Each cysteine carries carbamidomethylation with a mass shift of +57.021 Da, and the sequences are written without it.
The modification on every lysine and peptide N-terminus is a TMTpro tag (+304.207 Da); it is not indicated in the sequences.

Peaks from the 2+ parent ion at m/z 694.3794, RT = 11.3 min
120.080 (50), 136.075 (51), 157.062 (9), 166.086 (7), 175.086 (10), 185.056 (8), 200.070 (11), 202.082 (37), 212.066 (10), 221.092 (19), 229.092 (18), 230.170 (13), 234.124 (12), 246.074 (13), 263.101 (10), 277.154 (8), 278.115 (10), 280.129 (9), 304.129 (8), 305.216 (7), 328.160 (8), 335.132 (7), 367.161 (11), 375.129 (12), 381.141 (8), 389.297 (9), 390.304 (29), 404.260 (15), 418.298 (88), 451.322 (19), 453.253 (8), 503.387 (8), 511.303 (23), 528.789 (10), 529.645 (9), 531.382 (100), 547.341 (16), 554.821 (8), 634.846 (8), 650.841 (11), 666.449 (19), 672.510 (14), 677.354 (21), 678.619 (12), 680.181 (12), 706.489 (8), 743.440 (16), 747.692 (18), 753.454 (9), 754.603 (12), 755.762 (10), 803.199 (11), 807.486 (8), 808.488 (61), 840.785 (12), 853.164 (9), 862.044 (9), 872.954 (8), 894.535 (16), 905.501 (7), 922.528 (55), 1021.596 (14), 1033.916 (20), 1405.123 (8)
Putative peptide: LLYNNVSNF
ID confidence: almost certain, 99%
Next best: n/a
Modifications: only the fixed ones | Formula: C58[13C]7H99N13[15N]2O18 | Explained intensity: 56% | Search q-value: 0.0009 | Source protein: Clathrin heavy chain 1 (CLTC, Q00610) | Protein positions: 1216-1224 | Species: Homo sapiens | Specificity: one end was not made by the enzyme | Order not shown by the fragments: Y3-N4
Fragment assignments: b2+ 531.38, b1+ 418.30, b4+ 808.49, b5+ 922.53, immonium Y 136.08, immonium F 120.08, int SN 202.08, a1+ 390.30, a3+ 666.45, int NN 229.09, a5+ 894.54, b6+ 1021.60, y3+ 367.16, int YN 278.12, y2-NH3+ 263.10, y2+ 280.13, int LY 277.15, int NNV 328.16, a2+ 503.39, whole tag 305.22, b5-NH3+ 905.50, y1+ 166.09

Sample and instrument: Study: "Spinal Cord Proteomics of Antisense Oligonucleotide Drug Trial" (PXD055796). organism=Homo sapiens. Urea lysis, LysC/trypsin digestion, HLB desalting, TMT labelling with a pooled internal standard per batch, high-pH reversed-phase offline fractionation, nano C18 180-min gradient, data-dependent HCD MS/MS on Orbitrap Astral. Sample conditions: run type: fraction series; material: spinal cord tissue; extract: high-pH reversed-phase peptide fraction; fraction: 06. For digestion, trypsin was used. Spectra were recorded on Orbitrap Astral using HCD fragmentation.